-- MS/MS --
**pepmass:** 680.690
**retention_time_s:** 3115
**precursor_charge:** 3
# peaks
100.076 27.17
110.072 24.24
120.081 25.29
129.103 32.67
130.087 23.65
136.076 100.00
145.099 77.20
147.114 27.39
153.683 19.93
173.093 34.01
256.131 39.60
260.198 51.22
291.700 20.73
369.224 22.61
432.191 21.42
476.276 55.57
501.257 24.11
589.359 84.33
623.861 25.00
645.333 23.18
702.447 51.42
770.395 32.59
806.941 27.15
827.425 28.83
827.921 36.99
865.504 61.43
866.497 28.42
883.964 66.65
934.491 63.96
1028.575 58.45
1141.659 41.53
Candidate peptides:
1. ATTLDMHELYYLLSEIK, probability 99%
Molecular formula: C93H146N20O29S
Matched intensity: 76%
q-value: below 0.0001
Order taken from the database: A1-T2, D5-E8, S14-E15
Peak labels:
immonium H: 110.072
y1-H2O: 129.103
y1-NH3: 130.087
immonium Y: 136.076
a2: 145.099
y1: 147.114
b2: 173.093
b3-H2O: 256.131
y2: 260.198
y4: 476.276
y5: 589.359
y6: 702.447
y13++: 827.425
y13++ iso1: 827.921
y7: 865.504
y14++: 883.964
y15++: 934.491
y8: 1028.575
y9: 1141.659

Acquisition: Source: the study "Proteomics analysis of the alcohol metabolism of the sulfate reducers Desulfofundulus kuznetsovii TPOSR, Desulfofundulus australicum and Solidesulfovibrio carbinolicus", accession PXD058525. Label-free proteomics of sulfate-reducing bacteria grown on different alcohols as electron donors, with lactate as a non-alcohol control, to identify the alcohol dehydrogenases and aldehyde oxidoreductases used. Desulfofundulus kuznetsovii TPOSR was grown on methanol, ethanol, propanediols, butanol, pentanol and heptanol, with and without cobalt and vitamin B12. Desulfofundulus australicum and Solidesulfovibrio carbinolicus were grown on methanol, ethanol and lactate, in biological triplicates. Sample details: material: cells; genotype: wild type; treatment: electron donor: methanol; dose: 20 mM; medium: sulfate basal medium with cobalt and vitamin B12; time: mid-exponential phase. Proteolysis: trypsin. Spectra were recorded on Orbitrap Exploris 480 using HCD fragmentation.